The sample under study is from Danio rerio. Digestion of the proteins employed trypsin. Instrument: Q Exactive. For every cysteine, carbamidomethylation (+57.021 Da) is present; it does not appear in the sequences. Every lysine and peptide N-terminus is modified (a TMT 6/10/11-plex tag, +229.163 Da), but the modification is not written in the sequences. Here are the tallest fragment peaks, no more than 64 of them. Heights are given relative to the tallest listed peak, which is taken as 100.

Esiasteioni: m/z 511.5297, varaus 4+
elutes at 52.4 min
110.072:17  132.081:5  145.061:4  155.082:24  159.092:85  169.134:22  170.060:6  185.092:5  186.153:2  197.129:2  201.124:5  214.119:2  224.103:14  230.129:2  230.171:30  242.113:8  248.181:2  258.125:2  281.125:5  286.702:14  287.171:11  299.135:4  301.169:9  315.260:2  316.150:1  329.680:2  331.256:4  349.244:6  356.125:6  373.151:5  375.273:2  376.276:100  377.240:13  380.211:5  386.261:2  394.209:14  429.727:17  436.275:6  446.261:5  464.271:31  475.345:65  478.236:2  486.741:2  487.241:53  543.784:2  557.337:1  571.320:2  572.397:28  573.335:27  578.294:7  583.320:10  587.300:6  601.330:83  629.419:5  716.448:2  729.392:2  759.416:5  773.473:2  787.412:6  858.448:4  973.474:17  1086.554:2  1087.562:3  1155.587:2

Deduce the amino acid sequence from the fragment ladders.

Converting the precursor at m/z 511.5297 (4+) to neutral mass gives 2042.090 Da.

y ladder, read from the C-terminal end, beginning with water plus a proton (19.018):
y1 376.276: +357.258 = K(+229.16)
y2 475.345: +99.069 = V
y3 572.397: +97.052 = P
y4 629.419: +57.022 = G
y5 716.448: +87.029 = S
y6 773.473: +57.025 = G
Between the last y ion and the whole peptide (MH+): 1269.62 = unidentified residues

Reading from the N-terminal end, the b series starts at a proton (1.007):
b1 377.240: +376.233 = F with the terminal +229.16
b2 464.271: +87.031 = S
b3 601.330: +137.059 = H
b4 787.412: +186.082 = W
b5 858.448: +71.036 = A
b6 973.474: +115.026 = D
b7 1086.554: +113.080 = L/I

Between the cleavages of b 1086.554 and y 773.473, by the precursor mass: 184.08 = perhaps P + S (order unknown)

From these steps alone: FSHWADL(184.08 Da)GSGPVK. L stands for leucine or isoleucine, which have the same mass.

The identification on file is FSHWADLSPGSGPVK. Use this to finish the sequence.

SP accounts for the 184.08 gap (calc. 184.085).
Whole peptide: calculated 2042.099 Da, measured 2042.090.

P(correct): 99%
Peaks accounted for:
| m/z | ion |
|---|---|
| 376.276 | y1 |
| 159.092 | immonium W |
| 601.330 | b3 |
| 475.345 | y2 |
| 487.241 | b6 2+ |
| 464.271 | b2 |
| 230.171 | tag ion |
| 572.397 | y3 |
| 573.335 | a3 |
| 155.082 | internal-PG |
| 169.134 | internal-PV-CO |
| 110.072 | immonium H |
| 973.474 | b6 |
| 429.727 | b5 2+ |
| 394.209 | b4 2+ |
| 286.702 | y3 2+ |
| 224.103 | internal-SPG-H2O |
| 377.240 | b1 |
| 583.320 | b3-H2O |
| 301.169 | b3 2+ |
| 242.113 | internal-SPG |
| 578.294 | b8-H2O 2+ |
| 436.275 | a2 |
| 787.412 | b4 |
| 349.244 | a1 |
| 587.300 | b8 2+ |
| 373.151 | internal-WAD |
| 201.124 | internal-LS |
| 446.261 | b2-H2O |
| 759.416 | a4 |
| 629.419 | y4 |
| 185.092 | internal-SP |
| 858.448 | b5 |
| 145.061 | internal-GS |
| 299.135 | internal-PGSG |
| 197.129 | internal-PV |
| 543.784 | b7 2+ |
| 1155.587 | b8-H2O |
| 773.473 | y6 |
| 716.448 | y5 |
| 478.236 | b6-H2O 2+ |
| 1086.554 | b7 |
| 230.129 | internal-WA-CO |
| 258.125 | internal-WA |
| 316.150 | internal-DLS |